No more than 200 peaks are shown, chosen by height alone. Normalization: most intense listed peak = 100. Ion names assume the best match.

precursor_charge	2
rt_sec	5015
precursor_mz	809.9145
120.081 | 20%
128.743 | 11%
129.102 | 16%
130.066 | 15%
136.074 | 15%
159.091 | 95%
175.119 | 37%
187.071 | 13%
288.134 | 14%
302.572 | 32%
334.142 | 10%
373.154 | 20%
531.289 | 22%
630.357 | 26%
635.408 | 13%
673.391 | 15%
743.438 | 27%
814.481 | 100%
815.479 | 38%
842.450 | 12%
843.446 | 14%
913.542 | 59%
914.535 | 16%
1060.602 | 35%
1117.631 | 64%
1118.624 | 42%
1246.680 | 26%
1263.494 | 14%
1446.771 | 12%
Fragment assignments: {"175.119": "y1 +R", "531.289": "y4 +NLE", "630.357": "y5 +V", "743.438": "y6 +L", "814.481": "y7 +A", "913.542": "y8 +V", "1060.602": "y9 +F", "1117.631": "y10 +G", "1246.680": "y11 +E", "187.071": "b2 +GE", "373.154": "b3 +W", "334.142": "internal EGF", "120.081": "immonium F", "159.091": "immonium W", "815.479": "y7 isotope"}
Candidate: GEWEGFVALVNLER
Conf.: 0.99
Mods: none | Formula: C74H111N19O22 | Explained intensity: 71% | Protein match: Dipeptidyl peptidase 3 (ASPBRDRAFT_44409, A0A1L9UIK4) | Location: 328-341 | Residues the ladder does not order: G1-E2, N11-E13

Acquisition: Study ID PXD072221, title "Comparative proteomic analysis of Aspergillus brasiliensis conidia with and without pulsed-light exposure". The sample was obtained from Aspergillus brasiliensis CBS 101740. The sample: strain: CBS 101740; material: conidia; treatment: untreated control; dose: 0 J/cm2. Enzymatic digestion was performed using trypsin. The peptides were measured on Q Exactive HF.